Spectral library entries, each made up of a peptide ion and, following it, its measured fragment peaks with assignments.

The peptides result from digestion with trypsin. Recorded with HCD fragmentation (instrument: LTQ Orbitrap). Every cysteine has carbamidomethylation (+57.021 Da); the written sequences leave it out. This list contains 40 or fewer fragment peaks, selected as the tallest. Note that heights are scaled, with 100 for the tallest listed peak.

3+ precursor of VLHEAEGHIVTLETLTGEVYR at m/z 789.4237
120.081 64
136.076 100 immonium Y
175.120 74 y1
185.165 79 a2
187.143 31 int. TL-CO
197.129 36 int. TL-H2O
213.159 57 b2
215.138 37 int. TL
227.103 35
230.116 42
272.177 29
288.203 64
423.222 55
437.215 71 b8²⁺
472.332 41
493.763 31 b9²⁺
584.809 64 b11-H2O²⁺
623.314 32 y5
664.349 34
715.380 32
719.383 28
724.365 78 y6
772.365 39
777.420 30
781.358 69
781.876 36
799.721 27
822.370 31
837.448 33 y7
838.469 29
873.426 57 b8
892.446 37
902.453 30
938.497 67 y8
979.488 61
1067.534 94 y9
1094.515 50
1209.542 94
1281.671 64 y11
1381.730 50
Confidence: 99%

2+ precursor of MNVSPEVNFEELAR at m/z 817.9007
120.081 55 immonium F
127.838 9
129.102 20
136.076 20
147.113 16
159.092 15
175.119 19 y1
183.151 11
185.166 11
191.085 11
201.124 11
213.160 13
228.258 10
233.164 12
235.108 12
246.091 66 b2
284.926 9
293.114 9
317.128 17
345.159 20 b3
432.192 17 b4
537.297 10
602.302 15 y10²⁺
765.389 10
831.445 17
864.462 21
878.441 21 y7
977.505 17 y8
994.514 29
1027.516 20
1106.564 12
1107.584 10
1156.557 17
1157.583 13
1203.600 100 y10
1290.627 35 y11
1301.666 16
1389.700 11 y12
Confidence: 99%